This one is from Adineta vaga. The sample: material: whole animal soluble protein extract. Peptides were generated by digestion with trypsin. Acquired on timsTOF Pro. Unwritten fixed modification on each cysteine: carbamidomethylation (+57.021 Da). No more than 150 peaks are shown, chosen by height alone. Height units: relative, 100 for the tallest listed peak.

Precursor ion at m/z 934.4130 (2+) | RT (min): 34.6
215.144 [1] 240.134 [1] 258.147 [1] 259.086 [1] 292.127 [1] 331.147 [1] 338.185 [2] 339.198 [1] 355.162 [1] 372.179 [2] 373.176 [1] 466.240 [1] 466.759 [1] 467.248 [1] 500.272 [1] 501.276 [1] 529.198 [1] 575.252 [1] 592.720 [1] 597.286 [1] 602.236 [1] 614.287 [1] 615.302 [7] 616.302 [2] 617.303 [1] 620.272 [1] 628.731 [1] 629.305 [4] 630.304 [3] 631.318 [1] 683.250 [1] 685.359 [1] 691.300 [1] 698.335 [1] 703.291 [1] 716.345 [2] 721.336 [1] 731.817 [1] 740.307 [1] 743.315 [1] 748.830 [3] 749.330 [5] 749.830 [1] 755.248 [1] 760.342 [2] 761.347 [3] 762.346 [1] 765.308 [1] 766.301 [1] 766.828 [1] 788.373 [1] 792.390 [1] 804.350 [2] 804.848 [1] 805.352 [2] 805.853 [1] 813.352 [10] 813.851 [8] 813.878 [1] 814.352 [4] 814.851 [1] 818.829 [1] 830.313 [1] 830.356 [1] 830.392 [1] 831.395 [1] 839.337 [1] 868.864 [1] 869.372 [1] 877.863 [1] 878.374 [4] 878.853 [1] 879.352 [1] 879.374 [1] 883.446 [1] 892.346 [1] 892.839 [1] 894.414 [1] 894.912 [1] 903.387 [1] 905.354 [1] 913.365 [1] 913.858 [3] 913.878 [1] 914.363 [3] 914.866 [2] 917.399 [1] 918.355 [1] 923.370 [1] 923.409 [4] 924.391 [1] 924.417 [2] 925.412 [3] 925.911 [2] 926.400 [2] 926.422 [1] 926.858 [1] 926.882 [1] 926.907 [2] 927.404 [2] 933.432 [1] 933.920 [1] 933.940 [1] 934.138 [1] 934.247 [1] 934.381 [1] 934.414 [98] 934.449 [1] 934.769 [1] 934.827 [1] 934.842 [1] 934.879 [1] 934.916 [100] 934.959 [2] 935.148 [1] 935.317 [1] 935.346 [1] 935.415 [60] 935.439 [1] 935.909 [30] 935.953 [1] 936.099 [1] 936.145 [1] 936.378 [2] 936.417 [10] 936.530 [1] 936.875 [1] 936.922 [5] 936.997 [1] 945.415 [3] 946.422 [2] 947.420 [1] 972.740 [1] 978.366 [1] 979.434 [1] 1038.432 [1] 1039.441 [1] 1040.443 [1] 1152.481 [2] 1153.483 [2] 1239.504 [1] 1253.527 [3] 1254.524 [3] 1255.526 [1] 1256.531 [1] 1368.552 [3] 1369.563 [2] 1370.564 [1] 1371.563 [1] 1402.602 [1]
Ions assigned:
934.414: precursor++
813.352: y12++
813.851: y12++ M+1
615.302: b5+
749.330: y11++ M+1
923.409: y6+
814.352: y12++ M+2
629.305: y4+
1368.552: y10+
925.412: precursor-H2O++
1253.527: y9+
630.304: y4+ M+1
748.830: y11++
945.415: b8+
1254.524: y9+ M+1
946.422: b8+ M+1
616.302: b5+ M+1
924.417: y6+ M+1
760.342: y5+
1152.481: y8+
372.179: b3+
1153.483: y8+ M+1
338.185: y2+
805.352: y12-H2O++ M+2
716.345: b6+
925.911: precursor-H2O++ M+1
1369.563: y10+ M+1
804.350: y12-H2O++
466.240: y3+
698.335: b6-H2O+
1038.432: y7+
814.851: y12++ M+3
597.286: b5-H2O+
830.392: b7+
947.420: b8+ M+2
749.830: y11++ M+2
1040.443: y7+ M+2
804.848: y12-H2O++ M+1
1039.441: y7+ M+1
500.272: b4+
868.864: y13-H2O++
467.248: y3+ M+1
831.395: b7+ M+1
258.147: internal EK
617.303: b5+ M+2
869.372: y13-H2O++ M+1
740.307: y11-NH3++
877.863: y13++
240.134: internal EK-H2O
1370.564: y10+ M+2
1256.531: y9+ M+3
1402.602: b11+
501.276: b4+ M+1
1371.563: y10+ M+3
805.853: y12-H2O++ M+3
292.127: internal YQ
1255.526: y9+ M+2
743.315: y5-NH3+
1239.504: b10+
620.272: b10++
Candidate sequences:
1. IEEKDTNDYMYQYR: very high, 99%
Elemental formula: C81H118N20O29S
Calculated mass: 1866.8094 Da
Precursor mass error: +1.1 ppm
Share of listed intensity explained: 43%
Observed mass: 1866.811 Da